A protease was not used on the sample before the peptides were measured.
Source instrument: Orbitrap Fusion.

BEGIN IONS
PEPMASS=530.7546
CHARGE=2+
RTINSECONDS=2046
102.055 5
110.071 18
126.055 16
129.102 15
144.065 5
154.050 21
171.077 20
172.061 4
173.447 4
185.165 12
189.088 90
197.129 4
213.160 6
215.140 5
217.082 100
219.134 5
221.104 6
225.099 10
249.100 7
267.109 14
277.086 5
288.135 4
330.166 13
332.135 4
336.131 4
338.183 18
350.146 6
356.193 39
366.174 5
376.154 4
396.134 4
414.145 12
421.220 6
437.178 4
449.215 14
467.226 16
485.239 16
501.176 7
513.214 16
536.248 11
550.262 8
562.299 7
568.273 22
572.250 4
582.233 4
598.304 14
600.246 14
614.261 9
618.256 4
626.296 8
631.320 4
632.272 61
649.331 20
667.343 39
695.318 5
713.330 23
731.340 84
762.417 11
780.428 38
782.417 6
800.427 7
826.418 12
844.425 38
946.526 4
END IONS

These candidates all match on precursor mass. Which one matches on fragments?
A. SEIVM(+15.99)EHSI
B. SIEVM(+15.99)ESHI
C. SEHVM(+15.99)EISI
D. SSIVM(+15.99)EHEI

SEIVM(+15.99)EHSI, labeled A. Totals of matched b and y ions: 9 for A, 6 for B, 4 for C and 0 for D.

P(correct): 0.99
Fragment annotation: 102.06 -> immonium E | 110.07 -> immonium H | 185.17 -> internal IV-CO | 189.09 -> a2 | 213.16 -> internal IV | 217.08 -> b2 | 219.13 -> y2 | 225.10 -> internal HS | 249.10 -> internal EH-H2O | 267.11 -> internal EH | 277.09 -> internal M(+15.99)E | 330.17 -> b3 | 338.18 -> y3-H2O | 356.19 -> y3 | 366.17 -> y6++ | 376.15 -> internal VM(+15.99)E | 396.13 -> internal M(+15.99)EH-H2O | 414.15 -> internal M(+15.99)EH | 467.23 -> y4-H2O | 485.24 -> y4 | 501.18 -> internal M(+15.99)EHS | 513.21 -> internal VM(+15.99)EH | 568.27 -> y5-CH4SO | 614.26 -> y5-H2O | 632.27 -> y5 | 667.34 -> y6-CH4SO | 713.33 -> y6-H2O | 731.34 -> y6 | 780.43 -> y7-CH4SO | 826.42 -> y7-H2O | 844.43 -> y7